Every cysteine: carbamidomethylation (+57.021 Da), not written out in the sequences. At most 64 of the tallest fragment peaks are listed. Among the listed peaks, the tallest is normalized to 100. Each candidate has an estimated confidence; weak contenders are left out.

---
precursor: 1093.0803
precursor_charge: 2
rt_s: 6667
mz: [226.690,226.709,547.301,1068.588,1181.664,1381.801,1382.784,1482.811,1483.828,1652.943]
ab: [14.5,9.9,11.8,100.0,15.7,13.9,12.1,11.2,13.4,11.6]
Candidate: VCCLGLTSLLPLPVDQFPR (90%)
Error: +1.2 ppm; Explained intensity: 77%; Bonds covered: 6 of 18; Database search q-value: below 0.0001; From protein: Importin N-terminal domain-containing protein (LOC101260377, A0A3Q7I900); Location: 844-862; Species: Solanum lycopersicum; Stretches of unproven order: V1-L4, G5-L6, S8-L9, P11-D15, Q16-R19
Ions assigned:
547.301: y4
1068.588: y9
1181.664: y10
1381.801: y12
1482.811: y13
1652.943: y15

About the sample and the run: The sample is from Solanum lycopersicum. Sample details: strain: Micro-Tom; material: stamens from 10 mm floral buds. Peptides were produced with trypsin as the protease. Mass spectrometer used: Q Exactive.